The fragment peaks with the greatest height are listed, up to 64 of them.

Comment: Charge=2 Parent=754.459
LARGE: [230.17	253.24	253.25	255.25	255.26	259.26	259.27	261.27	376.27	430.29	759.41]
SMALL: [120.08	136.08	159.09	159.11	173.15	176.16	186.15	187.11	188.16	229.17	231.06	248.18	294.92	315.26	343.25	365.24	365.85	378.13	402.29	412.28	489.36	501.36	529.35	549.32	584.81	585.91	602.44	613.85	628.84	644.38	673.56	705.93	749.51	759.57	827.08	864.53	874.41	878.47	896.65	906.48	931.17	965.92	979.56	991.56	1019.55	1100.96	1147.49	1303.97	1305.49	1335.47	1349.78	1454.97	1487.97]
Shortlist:
  [TMT6plex]-LSVN[Deamidated]DFIIK[TMT6plex] | 99%
PTMs: a TMT 6/10/11-plex tag on the N-terminus, deamidation on N4 and a TMT 6/10/11-plex tag on K9
Calculated mass: 1506.9063 Da
Share of listed intensity explained: 40%
Measured neutral mass: 1506.903 Da
Order not shown by the fragments: none
Peak assignments:
120.08,imm. F
230.17,cleaved tag
315.26,a1
343.25,b1
376.27,y1
378.13,internal-N[Deamidated]DF
402.29,a2
412.28,b2-H2O
430.29,b2
489.36,y2
501.36,a3
529.35,b3
602.44,y3
644.38,b4
749.51,y4
759.41,b5
864.53,y5
878.47,a6
906.48,b6
979.56,y6
991.56,a7
1019.55,b7

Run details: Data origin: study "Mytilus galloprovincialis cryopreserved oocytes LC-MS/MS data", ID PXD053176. Source organism: Mytilus galloprovincialis. Conditions of this sample: material: oocytes; multiplexed conditions: seawater control, DMSO 1.5 M, ethylene glycol 1.5 M, each cryoprotectant with flash freezing or monitored slow freezing; fraction: 5. Digest: trypsin. Acquisition was done on LTQ Orbitrap Elite.